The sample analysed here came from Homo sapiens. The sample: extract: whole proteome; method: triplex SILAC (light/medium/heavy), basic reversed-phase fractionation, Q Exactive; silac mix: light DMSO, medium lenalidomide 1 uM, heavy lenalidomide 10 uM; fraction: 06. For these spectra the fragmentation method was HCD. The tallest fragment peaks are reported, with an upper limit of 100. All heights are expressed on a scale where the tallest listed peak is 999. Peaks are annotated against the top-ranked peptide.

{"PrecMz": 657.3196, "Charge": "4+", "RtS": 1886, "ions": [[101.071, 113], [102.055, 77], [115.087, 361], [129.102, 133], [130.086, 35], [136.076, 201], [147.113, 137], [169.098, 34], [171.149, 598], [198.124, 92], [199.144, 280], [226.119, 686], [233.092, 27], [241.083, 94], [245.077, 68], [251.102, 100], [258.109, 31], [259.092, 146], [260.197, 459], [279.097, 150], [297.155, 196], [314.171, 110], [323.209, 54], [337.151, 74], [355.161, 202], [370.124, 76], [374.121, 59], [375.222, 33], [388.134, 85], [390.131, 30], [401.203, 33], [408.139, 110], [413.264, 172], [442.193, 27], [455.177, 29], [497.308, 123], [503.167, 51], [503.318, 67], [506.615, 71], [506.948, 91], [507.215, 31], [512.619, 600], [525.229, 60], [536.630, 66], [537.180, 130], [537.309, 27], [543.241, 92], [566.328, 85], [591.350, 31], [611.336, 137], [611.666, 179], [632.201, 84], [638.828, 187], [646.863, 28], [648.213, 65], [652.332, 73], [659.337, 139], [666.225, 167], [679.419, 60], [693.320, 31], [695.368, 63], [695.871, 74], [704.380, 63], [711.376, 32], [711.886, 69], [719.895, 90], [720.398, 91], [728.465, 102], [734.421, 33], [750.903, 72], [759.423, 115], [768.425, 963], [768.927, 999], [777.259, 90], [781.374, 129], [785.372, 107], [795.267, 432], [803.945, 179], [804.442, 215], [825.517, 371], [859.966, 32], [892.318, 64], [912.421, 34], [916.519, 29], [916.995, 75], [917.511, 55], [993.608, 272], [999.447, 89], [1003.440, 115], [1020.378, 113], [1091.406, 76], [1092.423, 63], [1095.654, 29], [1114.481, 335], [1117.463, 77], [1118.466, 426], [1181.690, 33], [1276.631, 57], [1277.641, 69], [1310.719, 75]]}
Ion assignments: 147.113 y1, 260.197 y2, 375.222 y3, 503.318 y4, 728.465 y6, 825.517 y7, 413.264 y7++, 993.608 y9, 497.308 y9++, 1181.690 y11, 591.350 y11++, 1310.719 y12, 719.895 y13++, 768.425 y14++, 512.619 y14+++, 803.945 y15++, 611.336 y17+++, 279.097 b2, 408.139 b3, 537.180 b4, 666.225 b5, 795.267 b6, 892.318 b7, 1020.378 b8, 1091.406 b9, 129.102 y1-H2O, 130.086 y1-NH3, 646.863 y12-H2O++, 759.423 y14-H2O++, 390.131 b3-H2O, 648.213 b5-H2O, 777.259 b6-H2O, 251.102 a2, 169.098 internal AP, 198.124 internal PQ-CO, 226.119 internal PQ, 241.083 internal EE-H2O, 245.077 internal DE, 258.109 internal QE, 259.092 internal EE, 297.155 internal PQA, 323.209 internal PPK, 337.151 internal EPQ-H2O, 355.161 internal EPQ, 370.124 internal EEE-H2O, 374.121 internal DEE, 388.134 internal EEE, 442.193 internal PQES, 543.241 internal PQEST, 566.328 internal PPKKD, 101.071 Imm-Q, 102.055 Imm-E, 136.076 Imm-Y, 611.666 y17+++ 13C, 720.398 y13++ 13C, 768.927 y14++ 13C, 804.442 y15++ 13C
Sequence: YDEEEEPQAPQESTPAPPKKDIK
Match probability: 0.99
Modified residues: none
Chemical formula: C114H176N28O43
Theoretical neutral mass: 2625.2446 Da
Precursor error: +1.8 ppm
Matched intensity: 68%
Bonds covered: 18 of 22
Protein: ATP-dependent RNA helicase DDX39A (DDX39A, O00148)
Neutral mass: 2625.249 Da